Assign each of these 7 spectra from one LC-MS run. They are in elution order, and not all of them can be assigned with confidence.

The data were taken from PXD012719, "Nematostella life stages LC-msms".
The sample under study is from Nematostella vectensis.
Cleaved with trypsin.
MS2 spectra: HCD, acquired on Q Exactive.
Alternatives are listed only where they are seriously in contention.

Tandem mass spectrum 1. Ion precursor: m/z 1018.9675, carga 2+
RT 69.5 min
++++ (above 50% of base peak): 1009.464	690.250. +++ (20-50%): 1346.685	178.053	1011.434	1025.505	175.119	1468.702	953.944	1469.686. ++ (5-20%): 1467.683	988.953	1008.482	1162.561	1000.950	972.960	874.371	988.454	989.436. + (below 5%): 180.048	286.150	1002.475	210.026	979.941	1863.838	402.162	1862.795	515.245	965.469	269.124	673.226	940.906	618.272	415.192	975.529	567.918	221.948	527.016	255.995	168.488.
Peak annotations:
175.119,y1 +R
1025.505,y9
1162.561,y10 +H
1346.685,y12 +AI
953.944,y16(2+)
286.150,b2 +ER
415.192,b3 +E
690.250,b5 +C(+57.02)D
874.371,b7 +AI
1011.434,b8 +H
1008.482,y9-NH3
269.124,b2-NH3
673.226,b5-NH3
1009.464,prec-H2O(2+)
Call: EREC(+57.02)DAIHPGYGFLSER picked at isotope +1
Reliability: 0.90
Other possibilities: -
Share of listed intensity explained: 65% | Bond coverage: 7 of 16

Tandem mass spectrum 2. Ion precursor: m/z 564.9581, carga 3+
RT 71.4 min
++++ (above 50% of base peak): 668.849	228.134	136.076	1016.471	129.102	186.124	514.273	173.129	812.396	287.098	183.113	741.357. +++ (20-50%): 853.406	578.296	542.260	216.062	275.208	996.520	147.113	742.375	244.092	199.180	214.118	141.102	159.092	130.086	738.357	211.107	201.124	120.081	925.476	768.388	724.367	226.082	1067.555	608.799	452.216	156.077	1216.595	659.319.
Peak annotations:
147.113,y1 +K
275.208,y2 +K
578.296,y5 +GMD
741.357,y6 +Y
812.396,y7 +A
925.476,y8 +I
996.520,y9 +A
1067.555,y10 +A
668.849,y13(2+) +PTA
228.134,b2 +IN
768.388,b8
129.102,y1-H2O
130.086,y1-NH3
724.367,y14-H2O(2+)
211.107,b2-NH3
214.118,int. AAA
226.082,int. NE-H2O
244.092,int. NE
136.076,Imm-Y
Call: INEPTAAAIAYGMDKK
Reliability: 0.99
Other possibilities: -
Share of listed intensity explained: 50% | Bond coverage: 10 of 15 | Species: Nematostella vectensis

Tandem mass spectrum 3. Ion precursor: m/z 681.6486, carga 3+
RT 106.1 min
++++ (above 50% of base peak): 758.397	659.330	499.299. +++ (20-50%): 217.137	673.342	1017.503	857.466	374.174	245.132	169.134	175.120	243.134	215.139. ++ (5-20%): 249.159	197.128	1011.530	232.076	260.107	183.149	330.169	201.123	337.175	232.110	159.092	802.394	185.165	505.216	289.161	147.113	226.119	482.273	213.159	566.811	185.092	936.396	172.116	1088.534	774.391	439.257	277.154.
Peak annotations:
175.120,y1 +R
289.161,y2 +N
499.299,y4 +PI
659.330,y5 +C(+57.02)
330.169,y5(2+)
758.397,y6 +V
857.466,y7 +V
1017.503,y8 +C(+57.02)
1088.534,y9 +A
245.132,b2 +ML
374.174,b3 +E
505.216,b4 +M
482.273,y4-NH3
936.396,b9-H2O
217.137,a2
215.139,int. LE-CO
232.076,int. AC(+57.02)
232.110,int. C(+57.02)V-CO
243.134,int. LE
260.107,int. C(+57.02)V
Call: MLEMFGSGTAC(+57.02)VVC(+57.02)PINR picked at isotope +1
Reliability: 0.99
Other possibilities: -
Share of listed intensity explained: 69% | Bond coverage: 11 of 17 | Species: Nematostella vectensis

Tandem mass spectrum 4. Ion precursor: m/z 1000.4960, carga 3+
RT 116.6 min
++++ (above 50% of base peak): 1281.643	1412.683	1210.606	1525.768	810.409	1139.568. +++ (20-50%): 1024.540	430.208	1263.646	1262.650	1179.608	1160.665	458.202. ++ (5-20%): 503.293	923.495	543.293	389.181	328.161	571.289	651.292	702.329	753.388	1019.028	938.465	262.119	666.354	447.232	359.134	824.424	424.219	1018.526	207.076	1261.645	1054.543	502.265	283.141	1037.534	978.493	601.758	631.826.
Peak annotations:
824.424,y8
938.465,y9 +N
1037.534,y10 +V
1018.526,y19(2+)
1019.028,y19(2+)+i
Call: QNLDDAYAAPANFLEIDVVNPETHGVGK picked at isotope +2
Reliability: 0.55
Other possibilities: -

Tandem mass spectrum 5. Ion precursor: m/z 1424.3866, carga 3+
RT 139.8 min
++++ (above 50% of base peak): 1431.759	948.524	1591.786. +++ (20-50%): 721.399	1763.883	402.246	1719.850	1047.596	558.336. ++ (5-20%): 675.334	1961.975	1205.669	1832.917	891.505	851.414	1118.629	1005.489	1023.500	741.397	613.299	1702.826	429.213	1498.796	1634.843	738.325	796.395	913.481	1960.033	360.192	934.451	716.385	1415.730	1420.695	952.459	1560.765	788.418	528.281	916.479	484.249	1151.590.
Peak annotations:
402.246,y3 +LNR
558.336,y5 +GV
721.399,y6 +Y
891.505,y8 +GI
948.524,y9 +G
1047.596,y10 +V
1118.629,y11 +A
1205.669,y12 +S
1431.759,y14 +PE
716.385,y14(2+)
1591.786,y15 +C(+57.02)
796.395,y15(2+)
1719.850,y16 +Q
1832.917,y17 +I
1961.975,y18 +E
738.325,b6
851.414,b7 +L
952.459,b8 +T
1023.500,b9 +A
1151.590,b10 +K
1634.843,b14
1763.883,b15 +E
1702.826,y16-NH3
934.451,b8-H2O
1005.489,b9-H2O
360.192,int. PVY
613.299,int. PC(+57.02)LLE
675.334,int. PVYSVE
Call: VLYAC(+57.02)MLTAKPC(+57.02)LLEPVYSVEIQC(+57.02)PESAVGGIYGVLNR picked at isotope +1
Reliability: 0.99
Other possibilities: -
Share of listed intensity explained: 87% | Bond coverage: 20 of 37 | Species: Nematostella vectensis

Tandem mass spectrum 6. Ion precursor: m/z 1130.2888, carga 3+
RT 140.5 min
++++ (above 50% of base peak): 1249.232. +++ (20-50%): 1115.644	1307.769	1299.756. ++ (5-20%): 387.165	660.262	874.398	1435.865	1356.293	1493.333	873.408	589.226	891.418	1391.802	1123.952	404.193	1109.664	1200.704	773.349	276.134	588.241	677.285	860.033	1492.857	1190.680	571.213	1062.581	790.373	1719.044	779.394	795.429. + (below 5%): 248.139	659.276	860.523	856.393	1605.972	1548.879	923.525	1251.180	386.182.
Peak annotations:
1109.664,y11
1307.769,y13 +PT
1435.865,y14 +K
1605.972,y16 +GI
1719.044,y17 +L
860.033,y17(2+)
1115.644,y22(2+)
1200.704,y24(2+) +GL
1249.232,y25(2+) +P
1299.756,y26(2+) +T
1356.293,y27(2+) +L
1391.802,y28(2+) +A
1492.857,y30(2+) +SD
276.134,b2 +QF
404.193,b3 +Q
677.285,b6 +SDA
790.373,b7 +L
891.418,b8 +T
386.182,b3-H2O
387.165,b3-NH3
588.241,b5-H2O
589.226,b5-NH3
659.276,b6-H2O
660.262,b6-NH3
773.349,b7-NH3
873.408,b8-H2O
874.398,b8-NH3
248.139,a2
1123.952,prec-H2O(3+)
Call: QFQSDALTPGLPGLEDLGIKPTPLGAEAIAVLR picked at isotope +1
Reliability: 0.90
Other possibilities: -
Share of listed intensity explained: 87% | Bond coverage: 13 of 32 | Species: Nematostella vectensis

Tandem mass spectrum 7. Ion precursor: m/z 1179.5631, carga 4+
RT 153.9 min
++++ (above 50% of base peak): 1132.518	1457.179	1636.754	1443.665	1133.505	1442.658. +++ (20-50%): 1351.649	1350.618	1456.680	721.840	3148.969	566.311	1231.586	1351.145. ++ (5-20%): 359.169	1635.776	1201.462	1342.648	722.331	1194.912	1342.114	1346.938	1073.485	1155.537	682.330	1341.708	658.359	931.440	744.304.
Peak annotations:
566.311,y4
931.440,y7 +SYD
1132.518,y9 +SN
1231.586,y10 +V
1442.658,y12 +PN
721.840,y12(2+)
1194.912,y29(3+)
1456.680,b23(2+)
1635.776,b26(2+) +PFN
1342.114,b21-NH3(2+)
1443.665,y12+i
1457.179,b23(2+)+i
Call: YDTDFFILDKYPLC(+57.02)IRPFYTMPDPFNPNVSNSYDMFIR picked at isotope +3
Reliability: 0.40
Other possibilities: YDTDFFILDKYPLC(+57.02)IRPFYTMPDPFNPN(+0.98)VSNSYDMFIR picked at isotope +2 (prob. 0.20)
Either deamidation, or the instrument picked a heavier isotope.